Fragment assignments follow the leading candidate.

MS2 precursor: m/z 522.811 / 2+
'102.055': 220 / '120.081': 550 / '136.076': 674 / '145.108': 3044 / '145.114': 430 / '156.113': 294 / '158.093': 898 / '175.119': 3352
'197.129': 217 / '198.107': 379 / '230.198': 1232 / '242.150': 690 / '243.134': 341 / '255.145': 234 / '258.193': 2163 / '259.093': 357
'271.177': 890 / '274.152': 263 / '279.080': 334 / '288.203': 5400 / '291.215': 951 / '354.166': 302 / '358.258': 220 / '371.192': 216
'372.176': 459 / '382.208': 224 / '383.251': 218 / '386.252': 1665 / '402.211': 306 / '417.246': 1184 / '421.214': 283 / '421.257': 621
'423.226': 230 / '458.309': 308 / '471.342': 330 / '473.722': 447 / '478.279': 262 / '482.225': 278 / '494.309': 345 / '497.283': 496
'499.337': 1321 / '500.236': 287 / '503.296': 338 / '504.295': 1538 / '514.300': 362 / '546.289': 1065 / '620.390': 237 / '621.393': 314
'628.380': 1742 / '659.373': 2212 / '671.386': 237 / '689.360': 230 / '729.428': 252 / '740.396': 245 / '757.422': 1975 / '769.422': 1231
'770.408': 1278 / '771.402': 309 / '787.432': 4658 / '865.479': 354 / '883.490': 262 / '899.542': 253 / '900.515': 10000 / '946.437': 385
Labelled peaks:
175.12: y1
288.20: y2
417.25: y3
546.29: y4
659.37: y5
787.43: y6
258.19: b1
386.25: b2
499.34: b3
628.38: b4
757.42: b5
158.09: y1-NH3
271.18: y2-NH3
769.42: y6-H2O
770.41: y6-NH3
740.40: b5-NH3
230.20: a1
358.26: a2
471.34: a3
729.43: a5
514.30: p-NH3(2+)
242.15: int(QL)
243.13: int(LE)
259.09: int(EE)
354.17: int(LEE-H2O)
371.19: int(QLE)
372.18: int(LEE)
500.24: int(QLEE)
102.06: immonium E
145.11: whole tag
Peptide matches: {"(itraq4)-LQLEELR": "confident"}
Molecular formula: C43[13C]3H81N12[15N]O14
Theoretical neutral mass: 1043.6097 Da
Bonds covered: 6 of 6
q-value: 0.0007
Protein: Dynein regulatory complex protein 10 (Iqcd, Q9D3V1)
Location: 357-363
Species: Mus musculus
Precursor neutral mass: 1043.607 Da
Order not shown by the fragments: none

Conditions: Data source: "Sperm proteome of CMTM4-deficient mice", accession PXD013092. This one is from Mus musculus. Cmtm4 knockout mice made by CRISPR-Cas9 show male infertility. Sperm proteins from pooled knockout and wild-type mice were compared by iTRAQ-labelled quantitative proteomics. Recorded for this sample: material: sperm; itraq mix: Cmtm4 knockout and wild type. Peptides were generated by digestion with trypsin. The data come from Q Exactive.